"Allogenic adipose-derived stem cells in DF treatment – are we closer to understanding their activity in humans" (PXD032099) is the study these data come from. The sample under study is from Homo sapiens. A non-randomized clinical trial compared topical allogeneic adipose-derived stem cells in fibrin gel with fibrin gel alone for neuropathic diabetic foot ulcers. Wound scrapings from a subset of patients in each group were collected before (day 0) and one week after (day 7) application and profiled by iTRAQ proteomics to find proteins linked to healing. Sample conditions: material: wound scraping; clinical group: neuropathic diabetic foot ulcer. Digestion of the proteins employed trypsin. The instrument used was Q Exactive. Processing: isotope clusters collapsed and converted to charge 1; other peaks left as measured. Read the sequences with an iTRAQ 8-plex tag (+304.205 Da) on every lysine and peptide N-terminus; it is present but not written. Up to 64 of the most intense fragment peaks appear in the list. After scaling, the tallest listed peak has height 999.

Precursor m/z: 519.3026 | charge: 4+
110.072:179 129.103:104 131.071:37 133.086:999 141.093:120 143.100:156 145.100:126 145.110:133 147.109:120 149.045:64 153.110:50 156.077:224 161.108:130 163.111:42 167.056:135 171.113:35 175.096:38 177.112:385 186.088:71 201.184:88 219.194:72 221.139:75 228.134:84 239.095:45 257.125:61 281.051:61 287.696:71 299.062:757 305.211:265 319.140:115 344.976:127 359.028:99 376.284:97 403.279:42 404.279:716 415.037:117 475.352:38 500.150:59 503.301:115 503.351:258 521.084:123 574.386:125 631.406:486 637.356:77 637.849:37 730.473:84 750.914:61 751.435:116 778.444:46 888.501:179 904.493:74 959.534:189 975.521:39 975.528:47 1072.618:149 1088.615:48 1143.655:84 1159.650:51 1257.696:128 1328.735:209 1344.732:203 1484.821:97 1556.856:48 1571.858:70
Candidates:
  VVAGVANALAH[Oxidation]KYH, low, 55%
  something unlisted, low, 45%
Interpreted peaks:
- 156.077: y1+
- 319.140: y2+
- 751.435: y3+
- 904.493: y4+
- 975.528: y5+
- 1088.615: y6+
- 1159.650: y7+
- 637.356: y8++
- 1344.732: y9+
- 750.914: y11++
- 1571.858: y12+
- 404.279: b1+
- 503.351: b2+
- 574.386: b3+
- 631.406: b4+
- 730.473: b5+
- 376.284: a1+
- 475.352: a2+
- 228.134: int VAG
- 257.125: int ANA
- 110.072: imm. H
- 305.211: cleaved tag